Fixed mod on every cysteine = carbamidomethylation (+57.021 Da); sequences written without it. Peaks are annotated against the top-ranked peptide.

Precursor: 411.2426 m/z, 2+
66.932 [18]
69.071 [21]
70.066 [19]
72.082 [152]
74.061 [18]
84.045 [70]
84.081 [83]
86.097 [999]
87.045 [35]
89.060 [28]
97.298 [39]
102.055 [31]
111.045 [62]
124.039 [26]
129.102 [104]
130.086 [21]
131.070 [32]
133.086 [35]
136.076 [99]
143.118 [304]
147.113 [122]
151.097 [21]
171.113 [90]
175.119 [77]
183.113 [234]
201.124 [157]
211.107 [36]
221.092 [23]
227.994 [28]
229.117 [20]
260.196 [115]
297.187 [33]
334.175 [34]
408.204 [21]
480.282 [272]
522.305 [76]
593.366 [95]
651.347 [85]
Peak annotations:
147.113 y1
260.196 y2
480.282 y4
593.366 y5
297.187 y5++
229.117 b2
129.102 y1-H2O
130.086 y1-NH3
211.107 b2-H2O
102.055 a1
201.124 a2
143.118 internal-IG-CO
171.113 internal-IG
221.092 internal-GY
334.175 internal-IGY
72.082 Imm-V
84.045 Imm-E-H2O
84.081 Imm-K-NH3
86.097 Imm-L/I
136.076 Imm-Y
Best candidate: EVIGYLK
Confidence in the match: probable, 95%
Modifications: none
Chemical formula: C39H64N8O11
Mass error: +1.4 ppm
Share of listed intensity explained: 77%
Source protein: Lipopolysaccharide export system ATP-binding protein LptB (CCNA_03714, A0A0H3CCX7)
Organism: Caulobacter vibrioides
Observed mass: 820.471 Da
Residues whose order the peaks leave open: E1-V2, G4-Y5

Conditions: Sampled organism(s): Caulobacter vibrioides. Conditions of this sample: strain: NA1000 derivative; material: cells; extract: anti-FLAG co-immunoprecipitation after formaldehyde crosslinking. Proteolytic enzyme: trypsin. Data were collected with HCD fragmentation on Q Exactive Plus.